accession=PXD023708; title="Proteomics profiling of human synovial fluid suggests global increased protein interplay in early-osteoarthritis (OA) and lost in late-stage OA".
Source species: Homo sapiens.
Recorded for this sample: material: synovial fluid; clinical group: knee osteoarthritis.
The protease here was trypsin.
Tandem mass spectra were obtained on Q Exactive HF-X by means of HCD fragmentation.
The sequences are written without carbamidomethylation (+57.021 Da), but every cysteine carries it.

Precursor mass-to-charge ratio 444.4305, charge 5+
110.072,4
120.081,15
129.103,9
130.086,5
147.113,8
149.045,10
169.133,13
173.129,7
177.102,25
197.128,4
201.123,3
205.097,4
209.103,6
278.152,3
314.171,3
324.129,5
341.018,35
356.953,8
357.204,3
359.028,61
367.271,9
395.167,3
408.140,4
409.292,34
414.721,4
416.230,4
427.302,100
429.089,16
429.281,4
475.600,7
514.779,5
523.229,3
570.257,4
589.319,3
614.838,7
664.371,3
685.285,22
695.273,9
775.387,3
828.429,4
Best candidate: AHDAQGDVPVTVTVHDFPGKK
Assignment confidence: 0.99
Could also be: n/a
Theoretical neutral mass: 2217.1178 Da
Precursor error: -0.8 ppm
Bonds covered: 12 of 20
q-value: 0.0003
Protein match: Complement C3 (C3, P01024)
Residues: 46-66
Specificity: one end was not made by the enzyme
Order taken from the database: A1-H2, G6-D7, T11-V12, T13-V14, H15-F17, P18-K20
Marked peaks:
- Imm-H, 110.072
- Imm-F, 120.081
- y1-H2O, 129.103
- y1-NH3, 130.086
- y1, 147.113
- b2, 209.103
- b3, 324.129
- b4, 395.167
- y7²⁺, 414.721
- y4, 429.281
- y13³⁺, 475.600
- y9²⁺, 514.779
- b5, 523.229
- y11²⁺, 614.838
- y12²⁺, 664.371
- b7, 695.273
- y7, 828.429